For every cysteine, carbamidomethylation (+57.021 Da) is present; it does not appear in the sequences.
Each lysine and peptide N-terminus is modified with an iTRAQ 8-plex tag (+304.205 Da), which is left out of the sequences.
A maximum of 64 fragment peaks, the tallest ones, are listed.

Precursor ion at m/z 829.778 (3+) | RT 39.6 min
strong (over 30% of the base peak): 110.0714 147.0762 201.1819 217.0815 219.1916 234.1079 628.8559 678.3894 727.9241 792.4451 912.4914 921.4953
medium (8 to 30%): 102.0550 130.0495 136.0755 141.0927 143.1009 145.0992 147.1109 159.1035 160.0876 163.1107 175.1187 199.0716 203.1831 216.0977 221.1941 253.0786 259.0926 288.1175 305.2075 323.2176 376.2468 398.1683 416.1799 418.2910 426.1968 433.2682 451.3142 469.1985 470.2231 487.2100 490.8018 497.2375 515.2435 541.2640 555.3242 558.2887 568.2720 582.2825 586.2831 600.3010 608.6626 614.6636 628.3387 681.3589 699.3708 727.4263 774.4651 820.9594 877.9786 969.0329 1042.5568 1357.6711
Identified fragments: 147.0762 (y1) | 234.1079 (y2) | 433.2682 (b1) | 490.8018 (b3^2+) | 555.3242 (b4^2+) | 628.8559 (b5^2+) | 678.3894 (b6^2+) | 727.9241 (b7^2+) | 792.4451 (b8^2+) | 820.9594 (b9^2+) | 877.9786 (b10^2+) | 921.4953 (b11^2+) | 1042.5568 (b13^2+) | 130.0495 (y1-NH3) | 216.0977 (y2-H2O) | 217.0815 (y2-NH3) | 515.2435 (y5-H2O) | 912.4914 (b11-H2O^2+) | 969.0329 (b12-H2O^2+) | 102.0550 (imm E)
Match: QKDEFVVEGNSIEAVSQ
Probability: 99%
Alternatives: none found
Chemical formula: C94[13C]14H175N27[15N]2O37; Share of listed intensity explained: 48%; Backbone bonds with an ion: 13 of 16; Source protein: Large ribosomal subunit protein uL6 (C7M84_012388, A0A3R7M1R2); Taxon: Penaeus vannamei; Peptide ends: one end was not made by the enzyme

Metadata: The sample is from Penaeus vannamei. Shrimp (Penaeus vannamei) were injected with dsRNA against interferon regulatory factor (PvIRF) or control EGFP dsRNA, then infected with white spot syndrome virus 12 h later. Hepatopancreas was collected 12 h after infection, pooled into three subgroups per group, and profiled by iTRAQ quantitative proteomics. Conditions of this sample: material: hepatopancreas; treatment: white spot syndrome virus infection; time: 12 h post infection. Enzyme used for proteolysis: trypsin. The instrument in this experiment was Q Exactive HF.